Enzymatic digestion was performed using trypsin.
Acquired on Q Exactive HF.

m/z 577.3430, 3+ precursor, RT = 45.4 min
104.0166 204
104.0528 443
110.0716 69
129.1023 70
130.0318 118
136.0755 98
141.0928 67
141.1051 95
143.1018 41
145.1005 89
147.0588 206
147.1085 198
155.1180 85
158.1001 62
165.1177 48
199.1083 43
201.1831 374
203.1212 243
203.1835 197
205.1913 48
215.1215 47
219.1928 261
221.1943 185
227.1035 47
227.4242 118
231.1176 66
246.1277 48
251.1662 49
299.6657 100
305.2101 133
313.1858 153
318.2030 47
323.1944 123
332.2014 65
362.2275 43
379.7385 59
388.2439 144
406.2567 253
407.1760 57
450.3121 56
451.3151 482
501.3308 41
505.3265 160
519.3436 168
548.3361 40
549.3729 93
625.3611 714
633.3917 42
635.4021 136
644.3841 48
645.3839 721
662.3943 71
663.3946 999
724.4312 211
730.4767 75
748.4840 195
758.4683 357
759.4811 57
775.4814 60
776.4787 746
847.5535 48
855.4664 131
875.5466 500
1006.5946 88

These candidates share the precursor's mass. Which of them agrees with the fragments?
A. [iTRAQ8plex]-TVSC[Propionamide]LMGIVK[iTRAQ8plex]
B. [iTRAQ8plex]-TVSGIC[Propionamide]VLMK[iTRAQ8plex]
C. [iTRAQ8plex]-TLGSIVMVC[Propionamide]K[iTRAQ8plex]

Answer: C
Matching the b and y ions to the spectrum gives 3 for A, 3 for B and 11 for C.

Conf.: 0.90
Assigned peaks:
663.3946  b4
776.4787  b5
645.3839  b4-18
625.3611  y2
875.5466  b6
451.3151  y1
104.0528  imm(M)
758.4683  b5-18
406.2567  b1
203.1212  int. VM-28
724.4312  y3
748.4840  a5
519.3436  b2
313.1858  y2^2
635.4021  a4
305.2101  intact tag
855.4664  y4
1006.5946  b7
231.1176  int. VM
847.5535  a6
501.3308  b2-18